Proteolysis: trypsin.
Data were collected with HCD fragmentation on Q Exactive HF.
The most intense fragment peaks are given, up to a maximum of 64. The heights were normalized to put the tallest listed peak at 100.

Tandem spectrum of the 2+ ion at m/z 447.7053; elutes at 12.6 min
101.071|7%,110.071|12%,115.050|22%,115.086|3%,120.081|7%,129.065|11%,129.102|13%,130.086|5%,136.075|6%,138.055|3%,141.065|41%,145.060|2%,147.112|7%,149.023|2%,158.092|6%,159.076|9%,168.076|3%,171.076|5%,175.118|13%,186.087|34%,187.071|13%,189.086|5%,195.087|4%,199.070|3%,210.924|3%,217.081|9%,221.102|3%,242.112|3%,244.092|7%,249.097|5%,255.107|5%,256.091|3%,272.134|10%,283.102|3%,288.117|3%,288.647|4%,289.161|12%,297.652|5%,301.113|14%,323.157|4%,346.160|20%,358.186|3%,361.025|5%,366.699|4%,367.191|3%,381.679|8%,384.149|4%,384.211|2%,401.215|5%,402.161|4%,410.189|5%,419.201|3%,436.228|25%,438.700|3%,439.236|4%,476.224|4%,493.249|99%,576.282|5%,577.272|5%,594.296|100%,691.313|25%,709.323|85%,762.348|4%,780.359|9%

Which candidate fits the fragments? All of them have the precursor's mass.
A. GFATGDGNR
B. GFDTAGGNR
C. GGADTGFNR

Which one? C, GGADTGFNR.

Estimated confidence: 99%
Fragment assignments:
101.071	GA-CO internal
115.050	b(2)
120.081	F immonium
129.065	GA internal
141.065	TG-H2O internal
158.092	a(3)
159.076	TG internal
168.076	b(3)-H2O
175.118	y(1)
186.087	b(3)
187.071	AD internal
189.086	DT-CO internal
199.070	DT-H2O internal
217.081	DT internal
244.092	GAD internal
272.134	y(2)-NH3
283.102	b(4)-H2O
288.117	ADT internal
288.647	y(5)-H2O 2+
289.161	y(2)
297.652	y(5) 2+
301.113	b(4)
346.160	y(6)-H2O 2+
381.679	y(7)-H2O 2+
384.149	b(5)-H2O
402.161	b(5)
410.189	y(8)-H2O 2+
436.228	y(3)
438.700	precursor-H2O 2+
476.224	y(4)-NH3
493.249	y(4)
576.282	y(5)-H2O
577.272	y(5)-NH3
594.296	y(5)
691.313	y(6)-H2O
709.323	y(6)
762.348	y(7)-H2O
780.359	y(7)